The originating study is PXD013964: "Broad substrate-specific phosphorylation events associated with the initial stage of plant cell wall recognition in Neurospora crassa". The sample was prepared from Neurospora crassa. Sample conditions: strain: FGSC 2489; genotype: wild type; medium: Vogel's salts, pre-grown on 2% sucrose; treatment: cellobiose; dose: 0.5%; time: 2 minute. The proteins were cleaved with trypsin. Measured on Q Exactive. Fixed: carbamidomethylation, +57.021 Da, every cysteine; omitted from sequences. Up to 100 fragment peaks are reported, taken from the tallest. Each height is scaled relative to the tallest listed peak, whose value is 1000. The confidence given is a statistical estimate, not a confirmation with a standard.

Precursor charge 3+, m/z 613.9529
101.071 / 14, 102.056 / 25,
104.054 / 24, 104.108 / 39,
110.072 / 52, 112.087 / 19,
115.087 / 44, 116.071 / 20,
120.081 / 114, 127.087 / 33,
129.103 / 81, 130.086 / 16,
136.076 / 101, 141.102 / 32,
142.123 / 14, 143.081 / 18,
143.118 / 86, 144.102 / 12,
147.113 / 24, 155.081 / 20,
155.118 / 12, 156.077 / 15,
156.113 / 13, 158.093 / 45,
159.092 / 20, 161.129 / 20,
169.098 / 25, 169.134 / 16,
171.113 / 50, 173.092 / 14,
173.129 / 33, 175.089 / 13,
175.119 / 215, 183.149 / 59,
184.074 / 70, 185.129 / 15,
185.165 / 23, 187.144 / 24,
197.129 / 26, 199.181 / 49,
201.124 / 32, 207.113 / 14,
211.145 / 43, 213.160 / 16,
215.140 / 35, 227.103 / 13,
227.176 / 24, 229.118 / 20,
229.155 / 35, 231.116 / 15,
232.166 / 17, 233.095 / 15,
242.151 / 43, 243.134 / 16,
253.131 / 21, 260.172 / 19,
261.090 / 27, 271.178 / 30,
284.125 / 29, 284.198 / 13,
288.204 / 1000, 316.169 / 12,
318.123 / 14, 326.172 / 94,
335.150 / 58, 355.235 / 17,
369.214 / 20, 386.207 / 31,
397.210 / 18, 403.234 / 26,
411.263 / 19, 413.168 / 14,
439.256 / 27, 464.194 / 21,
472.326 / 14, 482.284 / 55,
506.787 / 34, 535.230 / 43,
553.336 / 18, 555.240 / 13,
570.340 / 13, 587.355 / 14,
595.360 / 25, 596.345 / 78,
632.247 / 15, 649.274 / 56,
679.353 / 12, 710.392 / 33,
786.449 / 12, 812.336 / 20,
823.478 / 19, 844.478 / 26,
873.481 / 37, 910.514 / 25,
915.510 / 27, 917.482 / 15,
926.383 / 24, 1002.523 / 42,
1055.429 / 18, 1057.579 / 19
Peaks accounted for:
- y_1, 175.12
- y_2, 335.15
- y_3, 464.19
- y_4, 535.23
- y_5, 649.27
- y_6, 812.34
- y_7, 926.38
- y_8, 1055.43
- b_2, 143.08
- b_3, 242.15
- y_1-NH3, 158.09
- y_2-NH3, 318.12
- y_5-NH3, 632.25
- a_2, 115.09
- E immonium, 102.06
- M immonium, 104.05
- R-NH3 immonium, 112.09
- Y immonium, 136.08
Peptide call: AAVMEIGLENYNAECR
P(correct): 99%
Modified residues: only the fixed ones | Formula: C76H122N22O27S2 | Calculated monoisotopic mass: 1838.8291 Da | Precursor error: +4.2 ppm | Explained intensity: 20% | Organism: Neurospora crassa | Measured neutral mass: 1838.837 Da